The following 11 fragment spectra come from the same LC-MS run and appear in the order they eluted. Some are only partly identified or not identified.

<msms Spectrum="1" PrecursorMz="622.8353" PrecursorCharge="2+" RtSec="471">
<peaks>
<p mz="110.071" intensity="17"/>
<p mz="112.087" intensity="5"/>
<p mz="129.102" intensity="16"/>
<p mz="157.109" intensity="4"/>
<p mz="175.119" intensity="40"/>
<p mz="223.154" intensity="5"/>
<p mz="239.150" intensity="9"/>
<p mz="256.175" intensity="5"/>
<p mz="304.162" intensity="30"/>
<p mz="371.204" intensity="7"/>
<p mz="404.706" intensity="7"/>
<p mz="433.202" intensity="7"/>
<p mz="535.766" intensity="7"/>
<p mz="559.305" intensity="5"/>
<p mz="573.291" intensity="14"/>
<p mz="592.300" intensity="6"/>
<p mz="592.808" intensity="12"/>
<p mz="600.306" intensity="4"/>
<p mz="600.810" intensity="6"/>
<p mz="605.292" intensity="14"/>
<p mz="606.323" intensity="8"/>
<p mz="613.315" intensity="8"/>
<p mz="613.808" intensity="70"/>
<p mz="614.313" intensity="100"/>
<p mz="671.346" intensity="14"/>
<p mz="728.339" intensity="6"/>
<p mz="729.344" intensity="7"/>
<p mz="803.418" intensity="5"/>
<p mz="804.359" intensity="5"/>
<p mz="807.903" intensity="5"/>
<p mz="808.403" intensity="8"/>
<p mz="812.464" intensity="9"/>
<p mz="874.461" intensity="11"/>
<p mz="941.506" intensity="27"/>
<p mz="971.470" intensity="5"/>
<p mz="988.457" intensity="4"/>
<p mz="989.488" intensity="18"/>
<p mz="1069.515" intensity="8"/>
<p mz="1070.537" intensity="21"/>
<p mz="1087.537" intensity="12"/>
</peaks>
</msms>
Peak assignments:
| m/z | ion |
|---|---|
| 175.119 | y1 |
| 304.162 | y2 |
| 433.202 | y3 |
| 803.418 | y6 |
| 874.461 | y7 |
| 989.488 | y8 |
| 573.291 | y9++ |
| 256.175 | b2 |
| 371.204 | b3 |
| 812.464 | b7 |
| 941.506 | b8 |
| 1070.537 | b9 |
| 157.109 | y1-H2O |
| 971.470 | y8-H2O |
| 239.150 | b2-NH3 |
| 614.313 | prec-NH3++ |
| 112.087 | Imm-R-NH3 |
Assignment: VRDAKLEEER (prob. 50%) / VRDAKIEEER (prob. 50%)
The I/L forms fit the peaks equally well.

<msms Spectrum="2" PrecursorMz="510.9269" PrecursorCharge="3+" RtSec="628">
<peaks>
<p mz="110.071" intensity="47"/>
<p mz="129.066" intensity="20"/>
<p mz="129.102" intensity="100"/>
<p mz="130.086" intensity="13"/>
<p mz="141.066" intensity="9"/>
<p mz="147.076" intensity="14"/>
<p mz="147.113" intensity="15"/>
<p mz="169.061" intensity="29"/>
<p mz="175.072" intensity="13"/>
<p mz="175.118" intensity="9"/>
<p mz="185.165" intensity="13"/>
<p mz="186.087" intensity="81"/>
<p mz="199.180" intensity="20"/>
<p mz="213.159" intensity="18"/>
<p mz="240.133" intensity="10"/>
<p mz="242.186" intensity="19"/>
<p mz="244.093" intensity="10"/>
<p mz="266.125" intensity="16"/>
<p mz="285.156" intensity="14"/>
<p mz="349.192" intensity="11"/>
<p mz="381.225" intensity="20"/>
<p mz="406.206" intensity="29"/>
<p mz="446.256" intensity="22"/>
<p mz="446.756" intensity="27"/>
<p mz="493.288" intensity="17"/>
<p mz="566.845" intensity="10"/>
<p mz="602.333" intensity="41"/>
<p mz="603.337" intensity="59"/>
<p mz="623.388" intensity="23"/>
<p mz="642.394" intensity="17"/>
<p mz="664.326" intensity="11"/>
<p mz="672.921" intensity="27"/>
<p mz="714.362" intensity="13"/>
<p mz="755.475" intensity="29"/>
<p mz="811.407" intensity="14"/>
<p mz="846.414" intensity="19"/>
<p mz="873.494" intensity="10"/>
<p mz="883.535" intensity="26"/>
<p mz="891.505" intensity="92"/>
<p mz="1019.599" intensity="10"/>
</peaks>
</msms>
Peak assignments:
| m/z | ion |
|---|---|
| 175.118 | y1 |
| 199.180 | a2 |
| 110.071 | Imm-H |
Assignment: LLAVHHNAPDCNAR (prob. 60%) / something unlisted (prob. 40%)

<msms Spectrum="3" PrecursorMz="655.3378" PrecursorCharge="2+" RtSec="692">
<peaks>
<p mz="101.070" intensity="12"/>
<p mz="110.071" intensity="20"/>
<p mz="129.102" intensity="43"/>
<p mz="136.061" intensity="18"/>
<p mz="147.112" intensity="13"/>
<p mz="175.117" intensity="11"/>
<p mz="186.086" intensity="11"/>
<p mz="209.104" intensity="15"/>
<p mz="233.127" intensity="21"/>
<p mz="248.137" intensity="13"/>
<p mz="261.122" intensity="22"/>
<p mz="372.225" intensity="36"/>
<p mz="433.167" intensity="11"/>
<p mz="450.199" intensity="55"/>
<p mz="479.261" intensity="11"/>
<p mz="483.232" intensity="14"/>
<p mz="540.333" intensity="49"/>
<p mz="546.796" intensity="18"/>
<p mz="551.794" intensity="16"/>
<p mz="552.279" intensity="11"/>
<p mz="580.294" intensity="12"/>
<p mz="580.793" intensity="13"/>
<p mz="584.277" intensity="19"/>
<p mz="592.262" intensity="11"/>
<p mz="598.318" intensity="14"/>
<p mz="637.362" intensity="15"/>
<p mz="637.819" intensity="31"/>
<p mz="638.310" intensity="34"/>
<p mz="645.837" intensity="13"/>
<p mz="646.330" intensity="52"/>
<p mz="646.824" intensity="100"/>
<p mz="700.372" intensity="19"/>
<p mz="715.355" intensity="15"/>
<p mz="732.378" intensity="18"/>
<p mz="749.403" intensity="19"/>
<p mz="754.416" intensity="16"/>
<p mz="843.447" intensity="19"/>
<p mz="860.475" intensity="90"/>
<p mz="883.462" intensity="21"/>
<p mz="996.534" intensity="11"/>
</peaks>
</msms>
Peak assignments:
| m/z | ion |
|---|---|
| 450.199 | y4 |
| 732.378 | b6 |
| 860.475 | b7 |
| 479.261 | b8++ |
| 433.167 | y4-NH3 |
| 715.355 | b6-NH3 |
| 843.447 | b7-NH3 |
| 551.794 | b9-H2O++ |
| 552.279 | b9-NH3++ |
| 580.294 | b10-H2O++ |
| 580.793 | b10-NH3++ |
| 101.070 | a1 |
| 248.137 | a2 |
| 646.330 | prec-H2O++ |
| 646.824 | prec-NH3++ |
| 233.127 | internal PY-CO |
| 261.122 | internal PY |
Assignment: QFSRVNKPYGN (prob. 90%)

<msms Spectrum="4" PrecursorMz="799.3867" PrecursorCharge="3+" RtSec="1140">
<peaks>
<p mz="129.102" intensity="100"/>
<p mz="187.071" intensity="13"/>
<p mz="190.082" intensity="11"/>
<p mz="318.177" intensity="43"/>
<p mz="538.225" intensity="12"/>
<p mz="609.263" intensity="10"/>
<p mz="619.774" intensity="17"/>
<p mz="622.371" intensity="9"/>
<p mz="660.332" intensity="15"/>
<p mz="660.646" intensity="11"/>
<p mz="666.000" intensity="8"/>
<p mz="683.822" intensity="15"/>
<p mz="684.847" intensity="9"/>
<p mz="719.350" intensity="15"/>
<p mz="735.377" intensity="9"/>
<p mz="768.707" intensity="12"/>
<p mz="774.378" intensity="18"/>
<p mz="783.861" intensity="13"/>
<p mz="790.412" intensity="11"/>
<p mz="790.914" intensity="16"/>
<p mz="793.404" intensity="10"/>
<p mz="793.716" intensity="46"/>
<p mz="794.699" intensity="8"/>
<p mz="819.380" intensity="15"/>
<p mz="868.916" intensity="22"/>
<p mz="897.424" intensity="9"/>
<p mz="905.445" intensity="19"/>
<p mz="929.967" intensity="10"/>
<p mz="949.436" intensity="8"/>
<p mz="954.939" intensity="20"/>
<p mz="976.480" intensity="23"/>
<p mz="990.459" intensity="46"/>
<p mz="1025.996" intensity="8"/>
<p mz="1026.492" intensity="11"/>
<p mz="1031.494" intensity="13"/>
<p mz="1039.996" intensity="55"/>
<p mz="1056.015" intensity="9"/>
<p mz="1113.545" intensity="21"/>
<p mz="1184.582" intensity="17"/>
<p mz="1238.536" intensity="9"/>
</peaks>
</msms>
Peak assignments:
| m/z | ion |
|---|---|
| 190.082 | y2 |
| 318.177 | y3 |
| 660.332 | y7 |
| 929.967 | y19++ |
| 1056.015 | y21++ |
| 187.071 | b2 |
| 538.225 | b5 |
| 609.263 | b6 |
| 1238.536 | b12 |
| 619.774 | b12++ |
| 683.822 | b13++ |
| 783.861 | b15++ |
| 819.380 | b16++ |
| 868.916 | b17++ |
| 897.424 | b18++ |
| 954.939 | b19++ |
| 990.459 | b20++ |
| 1039.996 | b21++ |
| 793.716 | prec-NH3+++ |
Assignment: DAVDHAADRTADKAEAVGDAVKNG (prob. 99%)
Likely co-fragmented peptide: KTAIAHAWLTEGSGR (2+, m/z 799.43): b6 622.371, y8 905.445, y9 976.480, y10 1113.545, y11 1184.582

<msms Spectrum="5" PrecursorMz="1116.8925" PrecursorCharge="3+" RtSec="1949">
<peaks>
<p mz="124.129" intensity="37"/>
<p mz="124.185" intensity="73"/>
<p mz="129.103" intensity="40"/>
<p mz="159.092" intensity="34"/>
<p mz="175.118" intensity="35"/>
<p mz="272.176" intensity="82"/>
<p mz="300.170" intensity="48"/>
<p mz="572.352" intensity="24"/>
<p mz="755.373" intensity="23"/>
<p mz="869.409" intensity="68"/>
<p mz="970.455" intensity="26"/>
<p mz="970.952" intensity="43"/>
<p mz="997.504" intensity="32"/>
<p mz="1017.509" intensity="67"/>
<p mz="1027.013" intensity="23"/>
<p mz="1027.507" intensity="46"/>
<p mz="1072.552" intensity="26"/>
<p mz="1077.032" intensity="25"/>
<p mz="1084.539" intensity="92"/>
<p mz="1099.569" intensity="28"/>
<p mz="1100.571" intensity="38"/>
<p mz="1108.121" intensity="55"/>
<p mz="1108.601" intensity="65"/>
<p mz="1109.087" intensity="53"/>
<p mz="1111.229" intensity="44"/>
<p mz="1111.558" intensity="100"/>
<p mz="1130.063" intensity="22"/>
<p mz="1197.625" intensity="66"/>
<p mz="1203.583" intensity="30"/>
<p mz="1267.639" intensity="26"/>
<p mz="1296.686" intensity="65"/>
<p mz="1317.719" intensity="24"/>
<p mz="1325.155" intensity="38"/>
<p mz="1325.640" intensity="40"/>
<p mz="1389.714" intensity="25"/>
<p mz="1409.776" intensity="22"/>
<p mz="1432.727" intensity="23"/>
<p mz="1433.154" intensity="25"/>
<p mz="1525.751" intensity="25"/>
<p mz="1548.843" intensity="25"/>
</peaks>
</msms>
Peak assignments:
| m/z | ion |
|---|---|
| 175.118 | y1 |
| 755.373 | y7 |
| 869.409 | y8 |
| 997.504 | y9 |
| 1084.539 | y10 |
| 1197.625 | y11 |
| 1296.686 | y12 |
| 1409.776 | y13 |
| 300.170 | b2 |
| 970.455 | b16++ |
| 1027.013 | b17++ |
| 1027.507 | y19-H2O++ |
| 272.176 | a2 |
| 1111.229 | prec-NH3+++ |
| 159.092 | Imm-W |
| 970.952 | b16++ iso1 |
| 1111.558 | prec-NH3+++ iso1 |
Assignment: WIWSKDKFDAAYANNEIVISKNSSGYSVR (prob. 90%)

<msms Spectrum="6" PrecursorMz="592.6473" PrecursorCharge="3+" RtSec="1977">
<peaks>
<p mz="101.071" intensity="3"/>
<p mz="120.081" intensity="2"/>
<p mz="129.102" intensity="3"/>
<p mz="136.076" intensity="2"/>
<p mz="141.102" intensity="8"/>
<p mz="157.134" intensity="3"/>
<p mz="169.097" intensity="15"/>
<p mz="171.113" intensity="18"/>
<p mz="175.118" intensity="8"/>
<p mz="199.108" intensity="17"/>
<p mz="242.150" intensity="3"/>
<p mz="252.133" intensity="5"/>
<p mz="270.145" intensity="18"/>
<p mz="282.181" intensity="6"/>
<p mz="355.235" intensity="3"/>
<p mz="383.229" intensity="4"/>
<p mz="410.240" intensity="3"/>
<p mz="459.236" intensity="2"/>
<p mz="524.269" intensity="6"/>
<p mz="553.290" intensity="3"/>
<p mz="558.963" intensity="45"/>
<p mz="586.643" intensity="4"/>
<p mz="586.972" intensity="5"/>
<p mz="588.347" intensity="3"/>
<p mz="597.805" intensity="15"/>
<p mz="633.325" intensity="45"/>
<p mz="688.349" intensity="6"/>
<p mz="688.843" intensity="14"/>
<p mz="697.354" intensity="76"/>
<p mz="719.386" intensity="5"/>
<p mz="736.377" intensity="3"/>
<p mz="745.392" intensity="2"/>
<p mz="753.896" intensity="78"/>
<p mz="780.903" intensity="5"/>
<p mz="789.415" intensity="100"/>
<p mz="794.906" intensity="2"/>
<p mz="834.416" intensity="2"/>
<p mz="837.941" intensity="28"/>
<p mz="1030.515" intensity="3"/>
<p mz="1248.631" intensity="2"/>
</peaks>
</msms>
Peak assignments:
| m/z | ion |
|---|---|
| 175.118 | y1 |
| 588.347 | y5 |
| 719.386 | y6 |
| 834.416 | y7 |
| 524.269 | y9++ |
| 597.805 | y10++ |
| 633.325 | y11++ |
| 697.354 | y12++ |
| 753.896 | y13++ |
| 789.415 | y14++ |
| 837.941 | y15++ |
| 558.963 | y15+++ |
| 199.108 | b2 |
| 270.145 | b3 |
| 383.229 | b4 |
| 1030.515 | y9-NH3 |
| 688.349 | y12-H2O++ |
| 688.843 | y12-NH3++ |
| 780.903 | y14-NH3++ |
| 252.133 | b3-H2O |
| 171.113 | a2 |
| 242.150 | a3 |
| 355.235 | a4 |
| 586.643 | prec-H2O+++ |
| 586.972 | prec-NH3+++ |
| 141.102 | internal PA-CO |
| 169.097 | internal PA |
| 282.181 | internal PAL |
| 410.240 | internal PALQ |
| 101.071 | Imm-Q |
| 120.081 | Imm-F |
Assignment: TPALQAFGRDMTQLAR (prob. 99%)

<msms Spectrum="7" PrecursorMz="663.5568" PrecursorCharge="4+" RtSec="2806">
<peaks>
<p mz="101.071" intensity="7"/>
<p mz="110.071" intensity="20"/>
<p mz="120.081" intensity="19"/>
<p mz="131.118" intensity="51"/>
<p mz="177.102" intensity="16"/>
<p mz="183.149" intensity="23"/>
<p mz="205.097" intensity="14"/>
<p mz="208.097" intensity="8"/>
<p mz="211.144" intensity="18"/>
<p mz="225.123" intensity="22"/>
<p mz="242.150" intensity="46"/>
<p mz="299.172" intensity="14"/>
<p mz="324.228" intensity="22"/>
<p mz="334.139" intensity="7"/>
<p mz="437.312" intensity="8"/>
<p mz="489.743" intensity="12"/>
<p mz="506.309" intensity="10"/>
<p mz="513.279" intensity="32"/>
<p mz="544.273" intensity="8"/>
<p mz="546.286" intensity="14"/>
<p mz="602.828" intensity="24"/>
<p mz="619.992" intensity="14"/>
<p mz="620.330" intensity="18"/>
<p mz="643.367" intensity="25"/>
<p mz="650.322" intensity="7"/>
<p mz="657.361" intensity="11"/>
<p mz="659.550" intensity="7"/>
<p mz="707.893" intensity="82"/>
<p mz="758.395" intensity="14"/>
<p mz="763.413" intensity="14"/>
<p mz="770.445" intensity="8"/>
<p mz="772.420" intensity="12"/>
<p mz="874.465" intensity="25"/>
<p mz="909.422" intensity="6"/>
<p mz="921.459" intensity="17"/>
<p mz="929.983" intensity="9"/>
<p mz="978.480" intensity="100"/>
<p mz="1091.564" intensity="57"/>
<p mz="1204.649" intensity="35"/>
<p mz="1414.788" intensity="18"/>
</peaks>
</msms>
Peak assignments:
| m/z | ion |
|---|---|
| 513.279 | y5 |
| 909.422 | y17++ |
| 101.071 | a1 |
| 110.071 | Imm-H |
| 120.081 | Imm-F |
Assignment: QSDLSTAMGMGAHFCGFIFHPGSPR (prob. 60%) / something unlisted (prob. 40%)
Likely co-fragmented peptide: LQGFEPILLGYDHFLAR (3+, m/z 663.69): b2 242.150, b3 299.172, y4 506.309, y5 643.367, y6 758.395, y7 921.459, y8 978.480, y9 1091.564, y10 1204.649, y12 1414.788

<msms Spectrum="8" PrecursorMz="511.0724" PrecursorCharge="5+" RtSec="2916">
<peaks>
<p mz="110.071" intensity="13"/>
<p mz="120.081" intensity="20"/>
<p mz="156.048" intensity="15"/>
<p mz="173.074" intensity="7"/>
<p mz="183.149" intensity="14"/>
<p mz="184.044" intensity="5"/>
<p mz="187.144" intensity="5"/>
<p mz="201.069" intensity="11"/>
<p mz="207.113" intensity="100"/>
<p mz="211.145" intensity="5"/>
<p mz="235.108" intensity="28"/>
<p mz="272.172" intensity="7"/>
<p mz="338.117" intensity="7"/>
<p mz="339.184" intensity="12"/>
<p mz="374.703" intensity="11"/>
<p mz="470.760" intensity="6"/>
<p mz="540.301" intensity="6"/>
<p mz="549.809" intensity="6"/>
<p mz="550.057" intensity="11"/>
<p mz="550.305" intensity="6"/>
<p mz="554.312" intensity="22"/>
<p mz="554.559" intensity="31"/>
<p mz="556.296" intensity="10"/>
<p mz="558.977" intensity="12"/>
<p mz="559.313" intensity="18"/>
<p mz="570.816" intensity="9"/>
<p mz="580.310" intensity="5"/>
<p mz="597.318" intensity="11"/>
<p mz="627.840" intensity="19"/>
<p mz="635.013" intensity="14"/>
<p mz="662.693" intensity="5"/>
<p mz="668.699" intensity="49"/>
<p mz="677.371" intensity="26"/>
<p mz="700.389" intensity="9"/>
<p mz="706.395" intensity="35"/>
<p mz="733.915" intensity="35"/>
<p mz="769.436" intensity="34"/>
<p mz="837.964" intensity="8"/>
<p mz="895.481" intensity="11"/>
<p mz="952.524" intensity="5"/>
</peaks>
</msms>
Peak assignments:
| m/z | ion |
|---|---|
| 272.172 | y2 |
| 556.296 | y4 |
| 470.760 | y7++ |
| 570.816 | y9++ |
| 627.840 | y10++ |
| 677.371 | y11++ |
| 733.915 | y12++ |
| 769.436 | y13++ |
| 837.964 | y14++ |
| 558.977 | y14+++ |
| 895.481 | y15++ |
| 597.318 | y15+++ |
| 635.013 | y16+++ |
| 668.699 | y17+++ |
| 706.395 | y18+++ |
| 235.108 | b2 |
| 338.117 | b3 |
| 207.113 | a2 |
| 173.074 | internal CP-CO |
| 183.149 | internal PL-CO |
| 201.069 | internal CP |
| 211.145 | internal PL |
| 540.301 | internal PLTLD |
| 110.071 | Imm-H |
| 120.081 | Imm-F |
| 559.313 | y14+++ iso1 |
Assignment: SFCPLTLDHALVNSIIRDFHPR (prob. 99%)

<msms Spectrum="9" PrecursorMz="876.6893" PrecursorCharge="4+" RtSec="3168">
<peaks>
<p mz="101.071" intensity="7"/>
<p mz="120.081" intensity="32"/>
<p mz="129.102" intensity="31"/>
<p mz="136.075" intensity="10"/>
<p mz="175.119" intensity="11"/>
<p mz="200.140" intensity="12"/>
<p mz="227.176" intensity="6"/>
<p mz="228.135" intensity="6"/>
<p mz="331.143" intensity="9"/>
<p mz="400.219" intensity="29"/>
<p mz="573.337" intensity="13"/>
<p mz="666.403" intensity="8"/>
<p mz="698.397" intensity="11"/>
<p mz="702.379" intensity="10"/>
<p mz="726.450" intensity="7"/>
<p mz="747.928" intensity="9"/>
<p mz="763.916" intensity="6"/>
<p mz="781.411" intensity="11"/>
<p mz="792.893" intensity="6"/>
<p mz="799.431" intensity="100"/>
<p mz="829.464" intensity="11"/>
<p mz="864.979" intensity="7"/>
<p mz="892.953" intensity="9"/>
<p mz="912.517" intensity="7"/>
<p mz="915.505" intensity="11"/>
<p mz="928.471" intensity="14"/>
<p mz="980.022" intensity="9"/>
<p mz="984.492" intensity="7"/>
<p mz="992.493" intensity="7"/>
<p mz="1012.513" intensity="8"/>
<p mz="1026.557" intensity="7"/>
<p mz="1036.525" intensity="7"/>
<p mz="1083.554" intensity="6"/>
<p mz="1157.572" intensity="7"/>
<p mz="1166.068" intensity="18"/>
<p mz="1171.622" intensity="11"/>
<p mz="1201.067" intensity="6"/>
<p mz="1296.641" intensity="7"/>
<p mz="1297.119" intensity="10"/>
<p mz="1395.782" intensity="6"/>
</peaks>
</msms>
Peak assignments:
| m/z | ion |
|---|---|
| 175.119 | y1 |
| 573.337 | y5 |
| 702.379 | y6 |
| 799.431 | y7 |
| 400.219 | y7++ |
| 912.517 | y8 |
| 1026.557 | y9 |
| 331.143 | b3 |
| 1166.068 | b21++ |
| 1036.525 | y18-NH3++ |
| 200.140 | internal AK |
| 228.135 | internal NL |
| 101.071 | Imm-Q |
| 120.081 | Imm-F |
Assignment: AMQIDEAKADQITEKLADMLDFNLPEAVVER (prob. 90%)

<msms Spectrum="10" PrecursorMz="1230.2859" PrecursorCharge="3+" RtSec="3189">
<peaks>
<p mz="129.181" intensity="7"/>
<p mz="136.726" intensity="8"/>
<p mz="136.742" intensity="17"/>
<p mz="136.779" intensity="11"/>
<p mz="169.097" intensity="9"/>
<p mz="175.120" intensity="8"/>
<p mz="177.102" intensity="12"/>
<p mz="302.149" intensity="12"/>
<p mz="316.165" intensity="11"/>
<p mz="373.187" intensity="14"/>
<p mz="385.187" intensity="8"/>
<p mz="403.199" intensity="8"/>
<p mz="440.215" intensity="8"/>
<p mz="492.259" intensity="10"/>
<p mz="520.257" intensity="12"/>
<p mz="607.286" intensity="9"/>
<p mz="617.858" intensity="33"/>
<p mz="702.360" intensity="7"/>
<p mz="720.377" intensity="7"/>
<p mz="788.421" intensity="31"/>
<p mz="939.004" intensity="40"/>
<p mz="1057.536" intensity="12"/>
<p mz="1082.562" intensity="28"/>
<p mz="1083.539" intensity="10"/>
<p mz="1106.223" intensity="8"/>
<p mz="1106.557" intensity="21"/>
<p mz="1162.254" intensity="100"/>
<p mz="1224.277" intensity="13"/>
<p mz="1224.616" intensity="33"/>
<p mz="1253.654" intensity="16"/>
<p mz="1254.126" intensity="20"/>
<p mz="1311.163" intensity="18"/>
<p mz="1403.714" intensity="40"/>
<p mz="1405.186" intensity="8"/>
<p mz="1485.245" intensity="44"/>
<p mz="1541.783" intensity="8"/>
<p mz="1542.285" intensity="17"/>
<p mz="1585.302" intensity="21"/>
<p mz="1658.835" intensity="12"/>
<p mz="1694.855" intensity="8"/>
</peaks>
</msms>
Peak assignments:
| m/z | ion |
|---|---|
| 175.120 | y1 |
| 617.858 | y10++ |
| 788.421 | y13++ |
| 939.004 | y16++ |
| 1082.562 | y19++ |
| 1253.654 | y22++ |
| 1311.163 | y23++ |
| 1403.714 | y25++ |
| 1485.245 | y26++ |
| 1541.783 | y27++ |
| 1585.302 | y28++ |
| 1658.835 | y29++ |
| 1162.254 | y31+++ |
| 302.149 | b3 |
| 373.187 | b4 |
| 520.257 | b5 |
| 607.286 | b6 |
| 720.377 | b7 |
| 702.360 | b7-H2O |
| 177.102 | a2 |
| 492.259 | a5 |
| 1224.277 | prec-H2O+++ |
| 1224.616 | prec-NH3+++ |
| 169.097 | internal PA |
| 316.165 | internal FPA |
| 403.199 | internal PAFS |
| 1542.285 | y27++ iso1 |
Assignment: GFPAFSIYGKDVQDATDTSIPEDVAEKILRFCR (prob. 90%)

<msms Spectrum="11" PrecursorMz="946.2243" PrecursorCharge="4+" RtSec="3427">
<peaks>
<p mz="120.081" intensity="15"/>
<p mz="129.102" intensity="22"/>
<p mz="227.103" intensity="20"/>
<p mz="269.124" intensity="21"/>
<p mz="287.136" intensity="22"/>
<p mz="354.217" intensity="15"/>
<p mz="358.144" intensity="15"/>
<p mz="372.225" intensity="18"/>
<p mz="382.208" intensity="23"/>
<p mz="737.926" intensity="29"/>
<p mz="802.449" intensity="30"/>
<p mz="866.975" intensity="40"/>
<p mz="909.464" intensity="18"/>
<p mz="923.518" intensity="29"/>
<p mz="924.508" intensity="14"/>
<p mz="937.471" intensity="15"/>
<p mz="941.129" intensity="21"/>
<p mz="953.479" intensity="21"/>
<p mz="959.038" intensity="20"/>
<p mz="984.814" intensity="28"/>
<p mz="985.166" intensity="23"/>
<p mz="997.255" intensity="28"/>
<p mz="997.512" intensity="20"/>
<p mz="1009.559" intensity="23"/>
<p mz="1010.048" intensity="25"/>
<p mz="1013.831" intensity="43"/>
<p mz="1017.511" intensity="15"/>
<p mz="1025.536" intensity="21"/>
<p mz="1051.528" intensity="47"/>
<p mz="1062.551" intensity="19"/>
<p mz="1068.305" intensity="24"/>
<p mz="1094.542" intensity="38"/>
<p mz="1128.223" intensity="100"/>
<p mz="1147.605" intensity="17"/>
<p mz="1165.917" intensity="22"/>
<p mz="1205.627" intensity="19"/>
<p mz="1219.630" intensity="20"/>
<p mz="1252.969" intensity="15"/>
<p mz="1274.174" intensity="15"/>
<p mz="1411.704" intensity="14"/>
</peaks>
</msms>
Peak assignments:
| m/z | ion |
|---|---|
| 737.926 | y15++ |
| 802.449 | y16++ |
| 866.975 | y17++ |
| 923.518 | y18++ |
| 959.038 | y19++ |
| 1009.559 | y20++ |
| 1147.605 | y22++ |
| 941.129 | y27+++ |
| 984.814 | y28+++ |
| 1013.831 | y29+++ |
| 1051.528 | y30+++ |
| 1094.542 | y31+++ |
| 1128.223 | y32+++ |
| 1165.917 | y33+++ |
| 287.136 | b4 |
| 269.124 | b4-H2O |
| 382.208 | b5-H2O |
| 120.081 | Imm-F |
Assignment: GGATLTELSMGMSHDFETAIEEGATLVRVGTAIFGGR (prob. 90%)

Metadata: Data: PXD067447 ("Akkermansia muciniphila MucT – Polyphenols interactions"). The sample originates from Akkermansia muciniphila ATCC BAA-835. Sample conditions: strain: MucT (ATCC BAA-835); material: cells; medium: basal medium; treatment: vehicle control; time: 12 h. The proteins were cleaved with trypsin. Spectra were recorded on Orbitrap Exploris 480 using HCD fragmentation.